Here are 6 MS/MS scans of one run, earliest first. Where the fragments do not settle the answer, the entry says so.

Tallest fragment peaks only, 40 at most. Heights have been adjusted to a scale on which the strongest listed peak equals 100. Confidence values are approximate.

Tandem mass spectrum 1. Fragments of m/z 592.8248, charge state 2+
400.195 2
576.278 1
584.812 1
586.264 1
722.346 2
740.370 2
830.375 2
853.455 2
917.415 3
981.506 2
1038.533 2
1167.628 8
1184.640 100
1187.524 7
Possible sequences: {"NERPAATLQGK": "90%"}
Elemental formula: C49H85N17O17
Theoretical neutral mass: 1183.6309 Da
Mass error: +3.5 ppm
Intensity explained: 82%
Bond coverage: 5 of 10
Observed mass: 1183.635 Da
Identified fragments:
- b3, 400.195
- b7, 740.370
- b8, 853.455
- b9, 981.506
- b10, 1038.533
- precursor, 1184.640

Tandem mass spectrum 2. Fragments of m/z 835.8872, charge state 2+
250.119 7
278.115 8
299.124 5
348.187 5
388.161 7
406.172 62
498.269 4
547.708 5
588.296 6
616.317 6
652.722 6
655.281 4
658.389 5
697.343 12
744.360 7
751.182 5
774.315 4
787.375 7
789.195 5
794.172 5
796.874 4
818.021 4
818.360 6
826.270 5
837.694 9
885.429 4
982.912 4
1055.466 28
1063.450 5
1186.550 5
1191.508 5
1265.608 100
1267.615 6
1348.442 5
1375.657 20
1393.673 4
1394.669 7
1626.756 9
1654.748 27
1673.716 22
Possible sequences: {"NYQPIGNDFTSTEGK": "90%"}
Elemental formula: C72H107N19O27
Theoretical neutral mass: 1669.7584 Da
Mass error: +0.9 ppm
Intensity explained: 57%
Bond coverage: 4 of 14
Observed mass: 1669.760 Da
Identified fragments:
- a2, 250.119
- b2, 278.115
- b3-H2O, 388.161
- b3, 406.172
- b5, 616.317
- y13^2+, 697.343
- b7, 787.375
- y10, 1055.466
- y12, 1265.608
- y13-H2O, 1375.657
- y13, 1393.673

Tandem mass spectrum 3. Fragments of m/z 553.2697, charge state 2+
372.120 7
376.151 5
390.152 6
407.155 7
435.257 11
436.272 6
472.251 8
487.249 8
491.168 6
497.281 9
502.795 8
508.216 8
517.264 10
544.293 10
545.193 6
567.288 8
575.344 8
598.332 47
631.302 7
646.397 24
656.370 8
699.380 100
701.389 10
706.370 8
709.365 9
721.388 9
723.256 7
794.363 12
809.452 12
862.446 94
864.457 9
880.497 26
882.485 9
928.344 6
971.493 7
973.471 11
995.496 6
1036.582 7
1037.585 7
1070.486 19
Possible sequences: {"DQYTYFIR": "90%"}
Elemental formula: C52H72N12O15
Theoretical neutral mass: 1104.5240 Da
Mass error: +0.8 ppm
Intensity explained: 47%
Bond coverage: 3 of 7
Observed mass: 1104.525 Da
Identified fragments:
- b3, 407.155
- y7-NH3^2+, 487.249
- b4-NH3, 491.168
- y4, 598.332
- y5, 699.380
- y6, 862.446
- y7-NH3, 973.471

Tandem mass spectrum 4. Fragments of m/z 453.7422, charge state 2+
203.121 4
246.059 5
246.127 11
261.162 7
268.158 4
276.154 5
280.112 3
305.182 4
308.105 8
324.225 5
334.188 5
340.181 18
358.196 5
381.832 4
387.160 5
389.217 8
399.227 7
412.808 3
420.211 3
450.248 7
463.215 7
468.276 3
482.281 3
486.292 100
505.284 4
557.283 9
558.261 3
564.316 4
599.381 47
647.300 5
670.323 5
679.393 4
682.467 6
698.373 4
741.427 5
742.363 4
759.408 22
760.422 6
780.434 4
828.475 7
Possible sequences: {"FC[Carbamidomethyl]IPLEK": "99%"}
Elemental formula: C42H67N9O11S
Theoretical neutral mass: 905.4681 Da
Mass error: +2.0 ppm
Intensity explained: 52%
Bond coverage: 4 of 6
Observed mass: 905.470 Da
Identified fragments:
- y2, 276.154
- a2, 280.112
- b2, 308.105
- y4-H2O, 468.276
- y4, 486.292
- y5, 599.381
- b6-H2O, 742.363
- y6, 759.408

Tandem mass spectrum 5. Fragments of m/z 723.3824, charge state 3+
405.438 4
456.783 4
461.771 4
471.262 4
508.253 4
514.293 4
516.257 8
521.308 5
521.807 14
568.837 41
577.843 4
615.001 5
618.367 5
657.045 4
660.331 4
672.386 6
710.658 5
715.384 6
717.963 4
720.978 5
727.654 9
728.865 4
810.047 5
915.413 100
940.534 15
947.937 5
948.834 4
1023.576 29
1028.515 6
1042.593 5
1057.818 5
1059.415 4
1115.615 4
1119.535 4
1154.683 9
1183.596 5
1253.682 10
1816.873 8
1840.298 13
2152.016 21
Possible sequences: {"KSSNPVTLLTIVPNNDQAEK": "60%"}
Observed mass: 2167.125 Da
Identified fragments:
- b9-H2O^2+, 461.771
- b10^2+, 521.308
- b11-H2O^2+, 568.837
- b11^2+, 577.843
- b12-H2O^2+, 618.367
- y8, 915.413
- b9, 940.534
- b10-H2O, 1023.576
- b11, 1154.683

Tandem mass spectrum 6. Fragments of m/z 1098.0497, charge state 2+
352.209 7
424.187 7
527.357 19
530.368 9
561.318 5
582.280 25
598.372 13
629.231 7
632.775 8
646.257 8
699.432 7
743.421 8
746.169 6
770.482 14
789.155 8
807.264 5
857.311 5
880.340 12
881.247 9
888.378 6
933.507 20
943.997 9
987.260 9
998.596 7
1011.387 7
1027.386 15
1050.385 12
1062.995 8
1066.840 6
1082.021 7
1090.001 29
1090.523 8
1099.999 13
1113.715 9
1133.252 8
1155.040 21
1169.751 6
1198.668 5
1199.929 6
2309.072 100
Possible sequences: {"AFSESENDFGIVEATAPAIVK": "90%"}
Elemental formula: C98H151N23O34
Theoretical neutral mass: 2194.0794 Da
Mass error: +2.5 ppm
Intensity explained: 15%
Bond coverage: 6 of 20
Observed mass: 2194.085 Da
Identified fragments:
- y5, 527.357
- y7, 699.432
- y8, 770.482
- b8, 880.340
- y10, 998.596
- b9, 1027.386

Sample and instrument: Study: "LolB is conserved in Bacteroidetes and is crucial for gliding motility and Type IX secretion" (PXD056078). Sample species: Flavobacterium johnsoniae. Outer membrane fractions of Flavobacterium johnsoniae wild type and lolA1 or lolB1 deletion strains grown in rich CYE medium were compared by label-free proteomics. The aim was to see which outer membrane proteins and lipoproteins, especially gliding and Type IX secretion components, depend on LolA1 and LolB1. The sample was digested using trypsin. Acquisition was done on timsTOF Pro.